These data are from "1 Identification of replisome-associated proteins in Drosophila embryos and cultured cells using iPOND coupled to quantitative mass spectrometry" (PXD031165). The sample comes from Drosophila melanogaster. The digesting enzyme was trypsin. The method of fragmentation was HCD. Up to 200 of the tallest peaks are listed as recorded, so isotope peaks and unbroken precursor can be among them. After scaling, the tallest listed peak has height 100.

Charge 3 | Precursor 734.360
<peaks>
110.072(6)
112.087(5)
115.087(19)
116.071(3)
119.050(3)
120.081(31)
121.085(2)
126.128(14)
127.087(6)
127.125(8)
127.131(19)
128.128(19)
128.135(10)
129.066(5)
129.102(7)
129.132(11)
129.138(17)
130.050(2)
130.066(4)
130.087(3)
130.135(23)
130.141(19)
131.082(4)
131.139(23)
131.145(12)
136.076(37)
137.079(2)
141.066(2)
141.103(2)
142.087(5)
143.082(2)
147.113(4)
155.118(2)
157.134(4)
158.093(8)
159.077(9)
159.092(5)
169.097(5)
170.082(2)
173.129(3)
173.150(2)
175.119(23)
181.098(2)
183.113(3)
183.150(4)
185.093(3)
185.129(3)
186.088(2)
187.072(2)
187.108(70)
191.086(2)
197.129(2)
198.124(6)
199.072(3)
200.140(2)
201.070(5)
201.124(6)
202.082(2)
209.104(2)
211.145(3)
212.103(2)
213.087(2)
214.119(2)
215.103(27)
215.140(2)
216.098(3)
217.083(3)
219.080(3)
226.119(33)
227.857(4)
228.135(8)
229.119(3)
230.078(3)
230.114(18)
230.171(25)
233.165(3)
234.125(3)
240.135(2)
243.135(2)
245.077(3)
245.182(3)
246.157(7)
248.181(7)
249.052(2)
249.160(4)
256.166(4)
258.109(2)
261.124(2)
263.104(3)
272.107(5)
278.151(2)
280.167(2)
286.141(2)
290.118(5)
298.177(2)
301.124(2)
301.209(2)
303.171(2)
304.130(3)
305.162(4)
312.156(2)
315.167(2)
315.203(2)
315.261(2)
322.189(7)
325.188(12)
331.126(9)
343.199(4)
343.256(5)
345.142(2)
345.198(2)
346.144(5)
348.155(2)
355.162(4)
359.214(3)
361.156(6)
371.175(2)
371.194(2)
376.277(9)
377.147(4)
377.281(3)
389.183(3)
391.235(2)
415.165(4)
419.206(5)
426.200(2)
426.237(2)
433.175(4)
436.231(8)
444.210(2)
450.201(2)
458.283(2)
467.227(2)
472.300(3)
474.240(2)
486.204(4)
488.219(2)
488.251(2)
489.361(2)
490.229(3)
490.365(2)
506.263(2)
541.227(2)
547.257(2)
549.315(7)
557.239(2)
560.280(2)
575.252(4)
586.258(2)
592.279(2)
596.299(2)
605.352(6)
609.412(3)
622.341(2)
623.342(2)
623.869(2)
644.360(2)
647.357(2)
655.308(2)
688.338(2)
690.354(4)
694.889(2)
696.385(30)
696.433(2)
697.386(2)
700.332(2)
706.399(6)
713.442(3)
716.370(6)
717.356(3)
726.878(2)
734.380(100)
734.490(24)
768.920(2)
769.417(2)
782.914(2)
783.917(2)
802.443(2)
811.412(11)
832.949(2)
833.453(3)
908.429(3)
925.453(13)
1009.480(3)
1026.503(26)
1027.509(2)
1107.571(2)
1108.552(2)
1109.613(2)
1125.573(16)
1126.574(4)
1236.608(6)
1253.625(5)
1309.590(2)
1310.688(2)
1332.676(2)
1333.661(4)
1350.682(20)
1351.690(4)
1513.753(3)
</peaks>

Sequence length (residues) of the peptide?
Length: 19 residues.

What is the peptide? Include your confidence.
DVMSAALYPQVTNDFLNFR, confident, 99%

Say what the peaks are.
112.087 = R-NH3 immonium, 115.087 = AA-CO internal, 120.081 = F immonium, 121.085 = F immonium 13C, 126.128 = reporter ion, 127.125 = reporter ion, 127.131 = reporter ion, 128.128 = reporter ion, 128.135 = reporter ion, 129.132 = reporter ion, 129.138 = reporter ion, 130.135 = reporter ion, 130.141 = reporter ion, 131.082 = SA-CO internal, 131.139 = reporter ion, 131.145 = reporter ion, 136.076 = Y immonium, 137.079 = Y immonium 13C, 141.066 = SA-H2O internal, 143.082 = AA internal, 157.134 = AL-CO internal, 158.093 = y(1)-NH3, 159.077 = SA internal, 173.129 = VT-CO internal, 175.119 = y(1), 183.113 = VT-H2O internal, 185.129 = AL internal, 187.108 = a(2), 191.086 = MS-CO internal, 198.124 = PQ-CO internal, 200.140 = QV-CO internal, 201.070 = MS-H2O internal, 201.124 = VT internal, 202.082 = ND-CO internal, 212.103 = SAA-H2O internal, 215.103 = b(2), 216.098 = TN internal, 219.080 = MS internal, 226.119 = PQ internal, 228.135 = QV internal, 230.078 = ND internal, 230.114 = SAA internal, 256.166 = AAL internal, 261.124 = YP internal, 263.104 = DF internal, 272.107 = MSA-H2O internal, 290.118 = MSA internal, 305.162 = y(2)-NH3, 315.167 = VTN internal, 322.189 = y(2), 325.188 = PQV internal, 331.126 = TND internal, 343.199 = SAAL internal, 346.144 = b(3), 361.156 = MSAA internal, 377.147 = NDF internal, 389.183 = YPQ internal, 415.165 = b(4)-H2O, 419.206 = y(3)-NH3, 426.237 = PQVT internal, 433.175 = b(4), 436.231 = y(3), 486.204 = b(5)-H2O, 488.251 = YPQV internal, 490.229 = NDFL internal, 547.257 = a(6), 549.315 = y(4), 557.239 = b(6)-H2O, 575.252 = b(6), 655.308 = PQVTND internal, 688.338 = b(7), 696.385 = y(5), 697.386 = y(5) 13C, 811.412 = y(6), 908.429 = y(7)-NH3, 925.453 = y(7), 1009.480 = y(8)-NH3, 1026.503 = y(8), 1027.509 = y(8) 13C, 1108.552 = y(9)-NH3, 1125.573 = y(9), 1126.574 = y(9) 13C, 1236.608 = y(10)-NH3, 1253.625 = y(10), 1332.676 = y(11)-H2O, 1333.661 = y(11)-NH3, 1350.682 = y(11), 1351.690 = y(11) 13C, 1513.753 = y(12)

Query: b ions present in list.
b2, b3, b4, b6 and b7.

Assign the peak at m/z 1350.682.
Ion: y(11). m/z: 1350.682. Corresponds to the last 11 residues (PQVTNDFLNFR), charge 1+.

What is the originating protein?
Pyruvate carboxylase (Pcb, Q0E9E2), residues 1024 to 1042; the same sequence is also encoded elsewhere (other genes: 1).